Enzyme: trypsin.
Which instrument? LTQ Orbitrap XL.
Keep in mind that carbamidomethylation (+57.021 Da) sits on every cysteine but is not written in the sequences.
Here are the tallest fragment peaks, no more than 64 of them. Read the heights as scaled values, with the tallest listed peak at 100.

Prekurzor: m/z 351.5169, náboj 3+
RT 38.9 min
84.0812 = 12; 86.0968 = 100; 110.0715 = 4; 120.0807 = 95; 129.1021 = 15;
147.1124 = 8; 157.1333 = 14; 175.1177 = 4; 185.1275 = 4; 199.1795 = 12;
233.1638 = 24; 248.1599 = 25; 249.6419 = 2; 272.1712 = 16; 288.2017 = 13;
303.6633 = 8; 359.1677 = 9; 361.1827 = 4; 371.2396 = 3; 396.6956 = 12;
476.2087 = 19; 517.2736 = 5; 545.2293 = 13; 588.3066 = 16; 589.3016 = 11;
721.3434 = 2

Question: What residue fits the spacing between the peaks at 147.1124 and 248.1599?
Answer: Delta = 101.0475; match: threonine (T) (residue mass 101.0477).

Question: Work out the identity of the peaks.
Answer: 147.1124 [y1 +K], 248.1599 [y2 +T], 303.6633 [y5(2+) +SRD], 721.3434 [y6 +D], 396.6956 [y7(2+) +A], 129.1021 [y1-H2O], 588.3066 [y5-H2O], 233.1638 [a2], 157.1333 [internal-LA-CO], 185.1275 [internal-LA], 359.1677 [internal-DSR], 84.0812 [immonium K-NH3], 86.0968 [immonium L/I], 120.0807 [immonium F]

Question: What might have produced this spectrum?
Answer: FLADSRDTK (confidence 0.99)

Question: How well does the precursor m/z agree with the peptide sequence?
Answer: Since the calculated m/z is 351.5172, the error works out to -0.9 ppm.